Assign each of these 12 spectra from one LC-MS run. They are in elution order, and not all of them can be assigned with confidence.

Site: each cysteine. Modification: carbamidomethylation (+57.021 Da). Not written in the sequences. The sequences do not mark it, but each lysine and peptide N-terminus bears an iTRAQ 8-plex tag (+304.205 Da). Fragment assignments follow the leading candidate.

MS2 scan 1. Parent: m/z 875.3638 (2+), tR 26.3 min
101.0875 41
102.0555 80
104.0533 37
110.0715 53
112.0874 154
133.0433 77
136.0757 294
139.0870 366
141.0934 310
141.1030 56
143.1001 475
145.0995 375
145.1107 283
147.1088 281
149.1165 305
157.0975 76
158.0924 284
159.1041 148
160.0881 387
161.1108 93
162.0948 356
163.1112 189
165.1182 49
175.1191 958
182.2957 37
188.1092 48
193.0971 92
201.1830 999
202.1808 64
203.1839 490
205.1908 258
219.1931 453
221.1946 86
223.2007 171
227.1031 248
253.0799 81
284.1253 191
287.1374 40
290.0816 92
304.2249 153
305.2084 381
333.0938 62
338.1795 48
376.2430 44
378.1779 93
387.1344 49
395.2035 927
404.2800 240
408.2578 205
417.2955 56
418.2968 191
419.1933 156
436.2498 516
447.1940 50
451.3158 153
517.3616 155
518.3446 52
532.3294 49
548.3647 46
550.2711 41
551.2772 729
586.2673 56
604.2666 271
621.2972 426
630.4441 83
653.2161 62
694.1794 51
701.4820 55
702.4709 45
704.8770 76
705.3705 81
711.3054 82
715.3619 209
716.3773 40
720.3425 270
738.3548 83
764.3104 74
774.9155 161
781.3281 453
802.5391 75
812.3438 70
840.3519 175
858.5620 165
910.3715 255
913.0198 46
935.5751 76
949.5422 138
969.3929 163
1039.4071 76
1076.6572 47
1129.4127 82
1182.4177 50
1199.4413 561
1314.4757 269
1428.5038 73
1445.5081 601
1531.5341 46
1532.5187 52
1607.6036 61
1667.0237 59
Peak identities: y1 +R 175.1191 | y2 +Y 338.1795 | y3 +G 395.2035 | y5 +PE 621.2972 | y6 +C 781.3281 | y7 +E 910.3715 | y8 +Q[Deamidated] 1039.4071 | y9 +C 1199.4413 | y10 +D 1314.4757 | b1 +M 436.2498 | b2 +D 551.2772 | b3 +C 711.3054 | b4 +Q[Deamidated] 840.3519 | b5 +E 969.3929 | b6 +C 1129.4127 | y1-NH3 158.0924 | y3-NH3 378.1779 | y5-NH3 604.2666 | y6-NH3 764.3104 | y9-NH3 1182.4177 | a1 408.2578 | PEG internal 284.1253 | ECP internal 387.1344 | imm(E) 102.0555 | imm(M) 104.0533 | imm(R-NH3) 112.0874 | imm(C(cam)) 133.0433 | imm(Y) 136.0757
Candidate: MDCQ[Deamidated]ECPEGYR - 0.99
Error: +1.1 ppm; Backbone bonds with an ion: 9 of 10; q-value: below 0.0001; Organism: Homo sapiens; Neutral mass: 1748.713 Da; Residues whose order the peaks leave open: P7-E8

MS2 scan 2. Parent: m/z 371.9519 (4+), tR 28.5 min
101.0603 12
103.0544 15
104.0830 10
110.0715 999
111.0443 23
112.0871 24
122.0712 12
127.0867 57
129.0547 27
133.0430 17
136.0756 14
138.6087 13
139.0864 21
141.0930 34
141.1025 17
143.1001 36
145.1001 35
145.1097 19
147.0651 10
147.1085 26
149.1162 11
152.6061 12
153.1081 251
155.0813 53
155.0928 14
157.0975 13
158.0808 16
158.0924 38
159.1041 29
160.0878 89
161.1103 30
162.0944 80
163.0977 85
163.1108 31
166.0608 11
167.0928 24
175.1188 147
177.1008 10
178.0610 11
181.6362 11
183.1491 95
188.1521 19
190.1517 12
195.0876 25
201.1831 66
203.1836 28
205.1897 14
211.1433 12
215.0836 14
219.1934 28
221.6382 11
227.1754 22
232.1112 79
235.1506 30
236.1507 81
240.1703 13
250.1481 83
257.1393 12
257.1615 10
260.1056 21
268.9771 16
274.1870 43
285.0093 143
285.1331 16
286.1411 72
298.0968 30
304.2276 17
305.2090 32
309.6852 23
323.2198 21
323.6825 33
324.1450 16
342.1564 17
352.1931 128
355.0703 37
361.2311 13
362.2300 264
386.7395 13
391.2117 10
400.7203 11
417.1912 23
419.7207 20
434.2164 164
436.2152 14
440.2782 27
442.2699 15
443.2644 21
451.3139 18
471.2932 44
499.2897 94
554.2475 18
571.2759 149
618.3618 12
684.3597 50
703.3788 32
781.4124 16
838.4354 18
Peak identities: y1 +R 175.1188 | y2 +V 274.1870 | y3 +C 434.2164 | y4 +H 571.2759 | y4++ 286.1411 | y5 +I 684.3597 | y6 +P 781.4124 | y6++ 391.2117 | y7 +G 838.4354 | y7++ 419.7207 | b1 +G 362.2300 | b2 +H 499.2897 | b2++ 250.1481 | b3++ +F 323.6825 | b4 +G 703.3788 | b4++ 352.1931 | b5++ +P 400.7203 | y1-NH3 158.0924 | y2-NH3 257.1615 | y3-NH3 417.1912 | y4-NH3 554.2475 | a2 471.2932 | a3 618.3618 | GP-CO internal 127.0867 | GP internal 155.0813 | PI-CO internal 183.1491 | PI internal 211.1433 | CV-CO internal 232.1112 | HF-CO internal 257.1393 | CV internal 260.1056 | HF internal 285.1331 | HC internal 298.0968 | HFG internal 342.1564 | imm(H) 110.0715 | imm(R-NH3) 112.0871 | imm(C(cam)) 133.0430 | whole tag 305.2090
Candidate: GHFGPIHCVR isolated at M+1 - 0.90
Backbone bonds with an ion: 9 of 9; Neutral mass: 1483.778 Da (M+1 peak); Residues whose order the peaks leave open: none

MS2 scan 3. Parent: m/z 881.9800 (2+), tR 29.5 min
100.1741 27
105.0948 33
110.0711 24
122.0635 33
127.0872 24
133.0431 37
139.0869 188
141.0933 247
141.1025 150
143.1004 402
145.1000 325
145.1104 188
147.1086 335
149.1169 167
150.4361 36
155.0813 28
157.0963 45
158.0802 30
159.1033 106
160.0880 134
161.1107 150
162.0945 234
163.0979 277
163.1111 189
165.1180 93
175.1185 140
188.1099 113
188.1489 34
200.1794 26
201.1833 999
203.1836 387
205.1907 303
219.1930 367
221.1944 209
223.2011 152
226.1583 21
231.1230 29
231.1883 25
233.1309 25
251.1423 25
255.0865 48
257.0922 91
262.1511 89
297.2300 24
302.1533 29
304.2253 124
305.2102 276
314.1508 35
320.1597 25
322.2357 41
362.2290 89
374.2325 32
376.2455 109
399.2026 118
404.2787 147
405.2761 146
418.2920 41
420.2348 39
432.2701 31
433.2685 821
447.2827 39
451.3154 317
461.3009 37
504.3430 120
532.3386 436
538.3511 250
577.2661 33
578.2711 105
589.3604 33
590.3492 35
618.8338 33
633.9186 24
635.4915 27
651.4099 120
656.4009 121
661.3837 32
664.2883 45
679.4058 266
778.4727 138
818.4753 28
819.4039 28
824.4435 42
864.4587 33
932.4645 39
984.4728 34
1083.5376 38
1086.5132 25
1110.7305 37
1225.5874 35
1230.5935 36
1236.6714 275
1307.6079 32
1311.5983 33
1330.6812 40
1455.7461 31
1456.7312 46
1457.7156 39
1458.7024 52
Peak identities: y1 +K 451.3154 | y2 +S 538.3511 | y5 +GND 824.4435 | y6 +C 984.4728 | y7 +V 1083.5376 | y8 +F 1230.5935 | b1 +Q 433.2685 | b2 +V 532.3386 | b3 +F 679.4058 | b4 +V 778.4727 | a1 405.2761 | a2 504.3430 | a3 651.4099 | imm(C(cam)) 133.0431 | whole tag 305.2102
Candidate: QVFVCGNDSK isolated at M+1 - 0.99
Backbone bonds with an ion: 7 of 9; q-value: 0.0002; Organism: Homo sapiens; Neutral mass: 1761.945 Da (M+1 peak); Residues whose order the peaks leave open: G6-D8

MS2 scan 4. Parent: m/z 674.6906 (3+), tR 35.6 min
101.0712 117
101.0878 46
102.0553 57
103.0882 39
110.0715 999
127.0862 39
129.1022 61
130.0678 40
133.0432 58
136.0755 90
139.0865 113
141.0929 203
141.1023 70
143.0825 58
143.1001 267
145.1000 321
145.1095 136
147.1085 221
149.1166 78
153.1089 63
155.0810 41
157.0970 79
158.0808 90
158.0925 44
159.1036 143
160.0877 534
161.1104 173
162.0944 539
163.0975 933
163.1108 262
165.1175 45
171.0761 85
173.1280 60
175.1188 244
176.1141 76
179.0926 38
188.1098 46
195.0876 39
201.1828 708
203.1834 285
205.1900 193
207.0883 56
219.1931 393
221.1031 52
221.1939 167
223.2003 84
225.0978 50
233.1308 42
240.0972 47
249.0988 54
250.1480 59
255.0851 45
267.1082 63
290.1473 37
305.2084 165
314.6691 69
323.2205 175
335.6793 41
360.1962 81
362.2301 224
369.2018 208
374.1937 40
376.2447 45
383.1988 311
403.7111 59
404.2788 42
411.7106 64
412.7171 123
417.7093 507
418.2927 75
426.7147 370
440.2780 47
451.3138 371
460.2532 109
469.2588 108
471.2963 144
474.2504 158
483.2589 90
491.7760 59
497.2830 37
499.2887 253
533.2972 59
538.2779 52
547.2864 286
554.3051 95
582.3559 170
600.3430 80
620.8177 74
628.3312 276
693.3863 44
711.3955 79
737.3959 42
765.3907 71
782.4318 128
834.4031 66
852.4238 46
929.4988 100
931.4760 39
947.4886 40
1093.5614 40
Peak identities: y1 +K 451.3138 | y2 +M 582.3559 | y3 +E 711.3955 | y4 +A 782.4318 | y5 +F 929.4988 | b1 +G 362.2301 | b2 +H 499.2887 | b2++ 250.1480 | b3 +E 628.3312 | b3++ 314.6691 | b4 +H 765.3907 | b4++ 383.1988 | b5 +S 852.4238 | b5++ 426.7147 | b6++ +I 483.2589 | b7 +Q 1093.5614 | b7++ 547.2864 | b8++ +F 620.8177 | y3-H2O 693.3863 | b4-H2O++ 374.1937 | b5-H2O 834.4031 | b5-H2O++ 417.7093 | b6-H2O 947.4886 | b6-H2O++ 474.2504 | b7-H2O++ 538.2779 | a2 471.2963 | a3 600.3430 | a4 737.3959 | IQFA internal 460.2532 | imm(Q) 101.0712 | imm(E) 102.0553 | imm(H) 110.0715 | whole tag 305.2084
Candidate: GHEHSIQFAEMK - 0.99
Error: -5.6 ppm; Backbone bonds with an ion: 11 of 11; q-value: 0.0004; Organism: Homo sapiens; Neutral mass: 2021.050 Da; Residues whose order the peaks leave open: none

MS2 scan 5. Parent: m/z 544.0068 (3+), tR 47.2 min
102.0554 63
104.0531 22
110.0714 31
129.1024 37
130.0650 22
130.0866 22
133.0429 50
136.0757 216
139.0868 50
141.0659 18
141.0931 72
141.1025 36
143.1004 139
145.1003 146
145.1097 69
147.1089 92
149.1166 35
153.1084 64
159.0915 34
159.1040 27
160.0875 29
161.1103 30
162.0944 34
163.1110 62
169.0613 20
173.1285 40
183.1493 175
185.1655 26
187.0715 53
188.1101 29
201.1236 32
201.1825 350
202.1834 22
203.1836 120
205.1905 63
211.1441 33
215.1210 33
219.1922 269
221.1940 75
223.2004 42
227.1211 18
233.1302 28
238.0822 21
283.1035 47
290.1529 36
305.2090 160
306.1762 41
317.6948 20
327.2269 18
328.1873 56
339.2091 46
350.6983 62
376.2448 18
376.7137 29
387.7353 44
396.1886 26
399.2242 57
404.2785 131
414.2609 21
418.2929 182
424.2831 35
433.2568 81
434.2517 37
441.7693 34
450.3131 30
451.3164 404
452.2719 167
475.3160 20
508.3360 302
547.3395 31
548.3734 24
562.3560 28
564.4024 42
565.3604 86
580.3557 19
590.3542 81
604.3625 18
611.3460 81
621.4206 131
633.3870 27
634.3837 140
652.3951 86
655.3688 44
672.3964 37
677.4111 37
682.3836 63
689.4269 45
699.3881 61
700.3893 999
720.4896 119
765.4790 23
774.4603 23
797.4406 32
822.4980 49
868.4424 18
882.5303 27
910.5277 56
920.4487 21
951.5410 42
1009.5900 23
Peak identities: nothing assigned
Candidate: unidentified
Neutral mass: 1628.999 Da

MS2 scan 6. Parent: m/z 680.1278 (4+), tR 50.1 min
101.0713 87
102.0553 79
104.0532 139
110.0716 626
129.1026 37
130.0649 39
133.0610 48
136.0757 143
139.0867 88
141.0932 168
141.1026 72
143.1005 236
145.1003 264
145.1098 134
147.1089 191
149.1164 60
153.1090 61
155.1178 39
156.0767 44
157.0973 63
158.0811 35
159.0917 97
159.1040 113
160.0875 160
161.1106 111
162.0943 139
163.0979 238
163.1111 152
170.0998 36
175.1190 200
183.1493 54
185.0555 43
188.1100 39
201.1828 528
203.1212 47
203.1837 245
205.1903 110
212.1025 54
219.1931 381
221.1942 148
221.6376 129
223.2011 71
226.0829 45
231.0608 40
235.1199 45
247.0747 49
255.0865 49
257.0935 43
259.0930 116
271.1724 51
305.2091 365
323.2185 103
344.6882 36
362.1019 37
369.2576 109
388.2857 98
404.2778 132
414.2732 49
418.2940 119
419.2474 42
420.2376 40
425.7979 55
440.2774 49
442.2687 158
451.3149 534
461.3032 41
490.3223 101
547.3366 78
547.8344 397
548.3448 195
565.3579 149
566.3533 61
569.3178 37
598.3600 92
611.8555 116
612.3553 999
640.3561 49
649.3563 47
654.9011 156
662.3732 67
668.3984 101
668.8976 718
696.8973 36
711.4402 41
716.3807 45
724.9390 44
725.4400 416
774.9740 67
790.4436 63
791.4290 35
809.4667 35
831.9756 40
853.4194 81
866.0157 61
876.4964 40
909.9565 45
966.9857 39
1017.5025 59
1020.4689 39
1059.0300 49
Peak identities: y1 +K 451.3149 | y2 +N 565.3579 | b1++ +K 369.2576 | b2++ +L 425.7979 | b3++ +E 490.3223 | b4++ +D 547.8344 | b5++ +E 612.3553 | b6++ +I 668.8976 | b7++ +L 725.4400 | b8++ +V 774.9740 | y3-NH3 662.3732 | b9-NH3++ 831.9756 | MDD internal 362.1019 | imm(Q) 101.0713 | imm(E) 102.0553 | imm(M) 104.0532 | whole tag 305.2091
Candidate: KLEDEILVMDDQNNK isolated at M+1 - 0.98
Backbone bonds with an ion: 10 of 14; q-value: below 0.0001; Organism: Homo sapiens; Neutral mass: 2716.482 Da (M+1 peak); Residues whose order the peaks leave open: M9-N13

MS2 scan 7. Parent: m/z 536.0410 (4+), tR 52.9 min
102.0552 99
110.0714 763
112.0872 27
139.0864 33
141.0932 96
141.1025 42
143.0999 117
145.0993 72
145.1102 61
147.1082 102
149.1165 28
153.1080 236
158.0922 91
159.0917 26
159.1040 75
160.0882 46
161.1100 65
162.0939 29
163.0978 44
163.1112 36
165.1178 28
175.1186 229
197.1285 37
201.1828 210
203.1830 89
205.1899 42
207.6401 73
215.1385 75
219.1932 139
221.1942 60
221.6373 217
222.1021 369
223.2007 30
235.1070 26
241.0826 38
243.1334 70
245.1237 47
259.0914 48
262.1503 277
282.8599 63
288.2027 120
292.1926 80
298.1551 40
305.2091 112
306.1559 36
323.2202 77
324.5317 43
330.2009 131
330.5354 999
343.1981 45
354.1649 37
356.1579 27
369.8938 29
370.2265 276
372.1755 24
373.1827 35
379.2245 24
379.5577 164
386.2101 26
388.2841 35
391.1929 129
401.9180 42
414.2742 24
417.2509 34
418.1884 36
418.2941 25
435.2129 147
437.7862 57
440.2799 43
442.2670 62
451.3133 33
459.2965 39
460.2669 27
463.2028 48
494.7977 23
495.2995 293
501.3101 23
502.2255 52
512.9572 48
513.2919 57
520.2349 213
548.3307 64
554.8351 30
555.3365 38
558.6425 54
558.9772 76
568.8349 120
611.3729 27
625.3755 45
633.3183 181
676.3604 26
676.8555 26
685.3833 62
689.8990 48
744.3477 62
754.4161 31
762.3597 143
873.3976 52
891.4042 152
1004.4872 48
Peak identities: y1 +R 175.1186 | y2 +S 262.1503 | y3 +E 391.1929 | y4 +E 520.2349 | y5 +L 633.3183 | y6 +E 762.3597 | y7 +E 891.4042 | y8 +L 1004.4872 | b1 +H 442.2670 | b1++ 221.6373 | b2++ +K 437.7862 | b2+++ 292.1926 | b3++ +D 495.2995 | b3+++ 330.5354 | b4++ +F 568.8349 | b4+++ 379.5577 | b5++ +L 625.3755 | b5+++ 417.2509 | b6++ +E 689.8990 | b6+++ 460.2669 | b7++ +E 754.4161 | y1-NH3 158.0922 | y2-NH3 245.1237 | y3-H2O 373.1827 | y4-H2O 502.2255 | y6-H2O 744.3477 | y7-H2O 873.3976 | a1 414.2742 | LE-CO internal 215.1385 | EE-H2O internal 241.0826 | LE internal 243.1334 | EE internal 259.0914 | LEE-H2O internal 354.1649 | LEE internal 372.1755 | KD internal 548.3307 | imm(E) 102.0552 | imm(H) 110.0714 | imm(R-NH3) 112.0872 | whole tag 305.2091
Candidate: HKDFLEELEESR isolated at M+1 - 0.99
Backbone bonds with an ion: 11 of 11; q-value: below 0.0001; Organism: Homo sapiens; Neutral mass: 2140.135 Da (M+1 peak); Residues whose order the peaks leave open: none

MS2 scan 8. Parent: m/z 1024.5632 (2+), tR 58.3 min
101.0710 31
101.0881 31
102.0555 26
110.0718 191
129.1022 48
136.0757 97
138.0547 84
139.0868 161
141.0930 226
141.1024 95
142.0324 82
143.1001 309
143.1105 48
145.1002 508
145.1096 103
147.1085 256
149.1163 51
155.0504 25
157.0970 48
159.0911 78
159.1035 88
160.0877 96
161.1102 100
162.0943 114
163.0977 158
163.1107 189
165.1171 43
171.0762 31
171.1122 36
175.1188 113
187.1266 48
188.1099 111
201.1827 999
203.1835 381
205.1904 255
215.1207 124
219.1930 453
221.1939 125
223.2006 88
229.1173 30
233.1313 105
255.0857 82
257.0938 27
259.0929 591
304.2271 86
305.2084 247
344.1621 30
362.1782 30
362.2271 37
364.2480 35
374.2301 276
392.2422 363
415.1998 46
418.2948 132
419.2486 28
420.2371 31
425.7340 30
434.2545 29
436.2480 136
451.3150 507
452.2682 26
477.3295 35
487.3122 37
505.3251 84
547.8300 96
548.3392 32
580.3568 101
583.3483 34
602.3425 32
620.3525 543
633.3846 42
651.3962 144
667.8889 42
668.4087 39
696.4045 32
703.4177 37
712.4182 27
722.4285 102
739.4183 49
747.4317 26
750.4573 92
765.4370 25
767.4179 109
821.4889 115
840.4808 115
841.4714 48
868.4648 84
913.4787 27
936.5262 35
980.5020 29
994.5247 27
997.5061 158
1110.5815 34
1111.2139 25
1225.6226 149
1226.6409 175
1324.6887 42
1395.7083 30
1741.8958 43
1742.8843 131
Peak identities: y1 +K 451.3150 | y2 +E 580.3568 | y3 +A 651.3962 | y4 +A 722.4285 | y5 +V 821.4889 | y6 +D 936.5262 | b1 +S 392.2422 | b2 +L 505.3251 | b3 +D 620.3525 | b4 +F 767.4179 | b5 +T 868.4648 | b6 +E 997.5061 | b7 +L 1110.5815 | b8 +D 1225.6226 | b9 +V 1324.6887 | b10 +A 1395.7083 | y3-H2O 633.3846 | b2-H2O 487.3122 | b3-H2O 602.3425 | a1 364.2480 | a2 477.3295 | imm(E) 102.0555 | whole tag 305.2084
Candidate: SLDFTELDVAAEK isolated at M+2 - 0.99
Backbone bonds with an ion: 12 of 12; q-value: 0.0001; Organism: Homo sapiens; Neutral mass: 2047.112 Da (M+2 peak); Residues whose order the peaks leave open: none

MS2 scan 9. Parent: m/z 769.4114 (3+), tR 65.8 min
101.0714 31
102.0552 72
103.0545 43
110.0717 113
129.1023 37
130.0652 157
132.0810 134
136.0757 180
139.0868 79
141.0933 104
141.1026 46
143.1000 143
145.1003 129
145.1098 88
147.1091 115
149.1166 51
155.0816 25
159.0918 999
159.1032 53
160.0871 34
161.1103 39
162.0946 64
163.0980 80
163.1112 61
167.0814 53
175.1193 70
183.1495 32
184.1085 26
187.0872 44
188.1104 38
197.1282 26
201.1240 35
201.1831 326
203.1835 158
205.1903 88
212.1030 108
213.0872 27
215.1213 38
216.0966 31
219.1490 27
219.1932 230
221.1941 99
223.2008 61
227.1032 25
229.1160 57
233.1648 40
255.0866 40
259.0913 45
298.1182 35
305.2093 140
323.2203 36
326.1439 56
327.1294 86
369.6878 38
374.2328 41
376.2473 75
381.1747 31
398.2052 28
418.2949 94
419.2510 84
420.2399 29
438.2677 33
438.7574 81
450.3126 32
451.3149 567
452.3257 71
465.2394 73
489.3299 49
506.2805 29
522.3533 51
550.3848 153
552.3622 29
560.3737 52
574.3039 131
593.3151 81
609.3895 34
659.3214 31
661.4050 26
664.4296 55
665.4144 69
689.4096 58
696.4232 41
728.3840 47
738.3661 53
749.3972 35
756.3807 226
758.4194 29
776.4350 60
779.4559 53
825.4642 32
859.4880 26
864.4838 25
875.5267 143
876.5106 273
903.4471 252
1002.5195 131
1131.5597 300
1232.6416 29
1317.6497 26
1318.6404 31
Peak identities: y1 +K 451.3149 | y2 +V 550.3848 | y3 +N[Deamidated] 665.4144 | y4 +N 779.4559 | y5 +P 876.5106 | y5++ 438.7574 | b1 +N 419.2510 | b2 +S 506.2805 | b3 +S 593.3151 | b4 +Y 756.3807 | b5 +F 903.4471 | b6 +V 1002.5195 | b7 +E 1131.5597 | b8 +W 1317.6497 | y5-NH3 859.4880 | b4-H2O 738.3661 | a4 728.3840 | PN-CO internal 184.1085 | VE-CO internal 201.1240 | PN internal 212.1030 | VE internal 229.1160 | PNN[Deamidated] internal 327.1294 | imm(E) 102.0552 | imm(Y) 136.0757 | imm(W) 159.0918 | whole tag 305.2093
Candidate: NSSYFVEWIPNN[Deamidated]VK - 0.65; alternatively NSSYFVEWIPN[Deamidated]NVK - 0.35
Neutral mass: 2305.212 Da

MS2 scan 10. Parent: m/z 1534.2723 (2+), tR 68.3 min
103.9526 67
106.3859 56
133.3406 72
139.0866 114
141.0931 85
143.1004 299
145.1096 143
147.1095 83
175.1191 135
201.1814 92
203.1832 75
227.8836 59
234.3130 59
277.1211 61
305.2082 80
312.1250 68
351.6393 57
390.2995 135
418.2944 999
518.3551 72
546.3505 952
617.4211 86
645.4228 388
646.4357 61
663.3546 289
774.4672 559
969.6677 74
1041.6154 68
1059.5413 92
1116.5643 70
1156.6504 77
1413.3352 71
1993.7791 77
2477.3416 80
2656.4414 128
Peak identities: y1 +R 175.1191 | y6 663.3546 | y10 1059.5413 | y11 +G 1116.5643 | b1 +L 418.2944 | b2 +Q 546.3505 | b3 +V 645.4228 | b4 +E 774.4672 | b7 +PAV 1041.6154 | b8 +D 1156.6504 | a1 390.2995 | a2 518.3551 | a3 617.4211
Candidate: LQVEPAVDTSGVQCYGPGIEGQGVFR - 0.90
Error: -2.8 ppm; Backbone bonds with an ion: 10 of 25; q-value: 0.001; Organism: Homo sapiens; Neutral mass: 3066.530 Da; Residues whose order the peaks leave open: P5-V7, T9-Y15, P17-E20, G21-F25

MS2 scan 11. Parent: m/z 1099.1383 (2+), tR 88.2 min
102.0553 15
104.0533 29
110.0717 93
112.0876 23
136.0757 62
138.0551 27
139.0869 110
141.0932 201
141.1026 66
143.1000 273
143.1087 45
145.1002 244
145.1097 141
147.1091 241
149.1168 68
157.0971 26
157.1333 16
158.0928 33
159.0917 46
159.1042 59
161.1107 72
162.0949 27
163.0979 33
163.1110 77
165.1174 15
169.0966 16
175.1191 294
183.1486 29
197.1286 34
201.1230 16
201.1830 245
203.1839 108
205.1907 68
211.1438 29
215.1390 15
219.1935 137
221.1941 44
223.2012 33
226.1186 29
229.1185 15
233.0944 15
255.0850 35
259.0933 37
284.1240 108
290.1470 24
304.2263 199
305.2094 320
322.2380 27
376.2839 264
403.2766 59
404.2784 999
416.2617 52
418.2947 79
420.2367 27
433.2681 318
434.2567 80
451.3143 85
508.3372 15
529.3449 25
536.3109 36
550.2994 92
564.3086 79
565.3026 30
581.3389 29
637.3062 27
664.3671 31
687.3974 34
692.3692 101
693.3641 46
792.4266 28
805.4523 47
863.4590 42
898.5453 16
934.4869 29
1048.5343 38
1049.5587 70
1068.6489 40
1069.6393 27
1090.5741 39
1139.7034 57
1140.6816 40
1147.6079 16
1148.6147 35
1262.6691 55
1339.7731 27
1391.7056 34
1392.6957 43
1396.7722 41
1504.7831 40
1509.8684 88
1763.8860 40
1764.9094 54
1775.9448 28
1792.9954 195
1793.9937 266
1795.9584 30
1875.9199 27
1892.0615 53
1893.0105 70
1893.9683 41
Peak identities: y1 +R 175.1191 | y4 +GAL 416.2617 | y5 +L 529.3449 | y8 +QQL 898.5453 | y10 +GL 1068.6489 | y11 +A 1139.7034 | y13 +AE 1339.7731 | y14 +G 1396.7722 | y15 +L 1509.8684 | y18 +PAD 1792.9954 | b1 +V 404.2784 | b4 +PAD 687.3974 | y1-NH3 158.0928 | y18-NH3 1775.9448 | b17-NH3 1892.0615 | a1 376.2839 | PAD internal 284.1240 | imm(E) 102.0553 | imm(R-NH3) 112.0876 | y18 isotope 1793.9937
Candidate: VPADLGAEAGLQQLLGALR isolated at M+1 - 0.99
Backbone bonds with an ion: 10 of 18; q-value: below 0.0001; Organism: Homo sapiens; Neutral mass: 2196.262 Da (M+1 peak); Residues whose order the peaks leave open: P2-D4, A7-E8, G10-L11, Q12-L14, G16-L18

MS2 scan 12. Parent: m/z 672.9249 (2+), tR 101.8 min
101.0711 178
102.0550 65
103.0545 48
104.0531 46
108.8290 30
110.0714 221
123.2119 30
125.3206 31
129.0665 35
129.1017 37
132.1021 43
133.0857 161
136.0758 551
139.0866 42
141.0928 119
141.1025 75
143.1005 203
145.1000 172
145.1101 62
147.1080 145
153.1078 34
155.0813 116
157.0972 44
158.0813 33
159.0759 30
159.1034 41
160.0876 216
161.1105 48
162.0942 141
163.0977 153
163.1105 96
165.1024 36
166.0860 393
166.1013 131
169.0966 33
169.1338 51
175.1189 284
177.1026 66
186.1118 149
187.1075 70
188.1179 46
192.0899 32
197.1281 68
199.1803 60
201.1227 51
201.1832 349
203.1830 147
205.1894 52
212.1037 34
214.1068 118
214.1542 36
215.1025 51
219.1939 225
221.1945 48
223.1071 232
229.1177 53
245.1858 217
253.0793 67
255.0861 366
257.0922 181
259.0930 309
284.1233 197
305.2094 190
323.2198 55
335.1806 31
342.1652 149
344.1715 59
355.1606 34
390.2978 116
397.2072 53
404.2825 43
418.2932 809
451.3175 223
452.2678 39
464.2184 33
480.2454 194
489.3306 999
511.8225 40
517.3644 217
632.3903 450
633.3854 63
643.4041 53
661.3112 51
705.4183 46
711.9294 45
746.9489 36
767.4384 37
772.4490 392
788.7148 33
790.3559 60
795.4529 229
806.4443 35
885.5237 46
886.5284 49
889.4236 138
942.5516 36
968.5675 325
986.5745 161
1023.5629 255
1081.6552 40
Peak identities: y1 +L 132.1021 | y2 +I 245.1858 | b1 +L 418.2932 | b2 +A 489.3306 | b4 +PG 643.4041 | b5 +E 772.4490 | b6 +L 885.5237 | b7 +T 986.5745 | b7-H2O 968.5675 | b8-H2O 1081.6552 | a1 390.2978 | PGE internal 284.1233 | APGE internal 355.1606 | PGEL internal 397.2072 | imm(E) 102.0550 | whole tag 305.2094 | b6 isotope 886.5284
Candidate: LAPGELTIIL isolated at M+1 - 0.99
Backbone bonds with an ion: 8 of 9; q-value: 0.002; Organism: Homo sapiens; Neutral mass: 1343.835 Da (M+1 peak); Residues whose order the peaks leave open: P3-G4

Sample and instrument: Source organism: Homo sapiens. Experimental condition: material: uterosacral ligament connective tissue. The digestion used trypsin. Instrument: Q Exactive.